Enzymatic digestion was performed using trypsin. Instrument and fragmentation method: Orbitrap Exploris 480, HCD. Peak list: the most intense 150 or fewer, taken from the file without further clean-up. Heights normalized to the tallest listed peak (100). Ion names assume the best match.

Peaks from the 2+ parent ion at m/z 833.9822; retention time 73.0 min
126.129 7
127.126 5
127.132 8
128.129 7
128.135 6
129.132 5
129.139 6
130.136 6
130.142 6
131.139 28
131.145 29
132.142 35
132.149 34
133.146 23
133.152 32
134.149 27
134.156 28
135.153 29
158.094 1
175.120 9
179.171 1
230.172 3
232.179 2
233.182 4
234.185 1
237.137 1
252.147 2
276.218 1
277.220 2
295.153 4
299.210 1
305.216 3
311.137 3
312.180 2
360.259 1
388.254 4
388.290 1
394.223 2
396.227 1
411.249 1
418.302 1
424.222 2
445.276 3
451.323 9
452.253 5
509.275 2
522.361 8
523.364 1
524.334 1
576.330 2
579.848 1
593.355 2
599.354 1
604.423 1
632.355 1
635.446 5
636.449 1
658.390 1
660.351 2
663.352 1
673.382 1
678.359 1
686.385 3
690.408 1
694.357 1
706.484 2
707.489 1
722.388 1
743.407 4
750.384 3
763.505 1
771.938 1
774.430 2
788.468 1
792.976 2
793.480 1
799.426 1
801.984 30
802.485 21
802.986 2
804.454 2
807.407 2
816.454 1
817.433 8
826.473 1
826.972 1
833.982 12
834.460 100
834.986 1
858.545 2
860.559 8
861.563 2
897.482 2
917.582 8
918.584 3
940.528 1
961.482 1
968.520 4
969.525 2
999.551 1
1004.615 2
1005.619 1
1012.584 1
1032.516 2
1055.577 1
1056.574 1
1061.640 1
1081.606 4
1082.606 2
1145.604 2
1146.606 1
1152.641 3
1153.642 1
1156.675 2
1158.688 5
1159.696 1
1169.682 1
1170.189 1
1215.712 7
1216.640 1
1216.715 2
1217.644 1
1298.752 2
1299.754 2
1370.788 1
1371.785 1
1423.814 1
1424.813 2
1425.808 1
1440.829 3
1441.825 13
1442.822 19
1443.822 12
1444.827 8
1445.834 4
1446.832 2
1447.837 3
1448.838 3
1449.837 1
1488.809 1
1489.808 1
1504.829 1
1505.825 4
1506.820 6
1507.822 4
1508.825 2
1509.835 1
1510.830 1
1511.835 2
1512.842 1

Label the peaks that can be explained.
451.323 [y1], 522.361 [y2], 635.446 [y3], 706.484 [y4], 763.505 [y5], 860.559 [y6], 917.582 [y7], 1004.615 [y8], 1061.640 [y9], 1158.688 [y10], 579.848 [y10++], 1215.712 [y11], 452.253 [b1], 509.275 [b2], 663.352 [b4], 750.384 [b5], 807.407 [b6], 961.482 [b8], 1032.516 [b9], 1145.604 [b10], 1216.640 [b11], 599.354 [y11-H2O++], 445.276 [b2-CH4SO], 686.385 [b5-CH4SO], 743.407 [b6-CH4SO], 897.482 [b8-CH4SO], 968.520 [b9-CH4SO], 1081.606 [b10-CH4SO], 1152.641 [b11-CH4SO], 722.388 [a5], 801.984 [precursor-CH4SO++], 833.982 [precursor++], 305.216 [tag ion], 126.129 [tag reporter], 127.126 [tag reporter], 127.132 [tag reporter], 128.129 [tag reporter], 128.135 [tag reporter], 129.132 [tag reporter], 129.139 [tag reporter], 130.136 [tag reporter], 130.142 [tag reporter], 131.139 [tag reporter], 131.145 [tag reporter], 132.142 [tag reporter], 132.149 [tag reporter], 133.146 [tag reporter], 133.152 [tag reporter], 134.149 [tag reporter], 134.156 [tag reporter], 135.153 [tag reporter], 523.364 [y2 isotope], 636.449 [y3 isotope], 707.489 [y4 isotope], 802.485 [precursor-CH4SO++ isotope], 802.986 [precursor-CH4SO++ 2nd isotope], 861.563 [y6 isotope], 918.584 [y7 isotope], 969.525 [b9-CH4SO isotope], 1005.619 [y8 isotope], 1082.606 [b10-CH4SO isotope], 1146.606 [b10 isotope], 1153.642 [b11-CH4SO isotope], 1159.696 [y10 isotope], 1216.715 [y11 isotope], 1217.644 [b11 isotope]

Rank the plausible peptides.
1. (tmtpro)-M(ox)GPGSGPGALAK(tmtpro) | very high, 99%

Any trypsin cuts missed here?
No.

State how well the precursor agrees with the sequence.
Error in ppm: +7.7 (calculated m/z 833.9757).

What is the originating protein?
Protein bassoon (Bsn, O88737), residues 418 to 429.

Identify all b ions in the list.
b1, b2, b4, b5, b6, b8, b9, b10 and b11.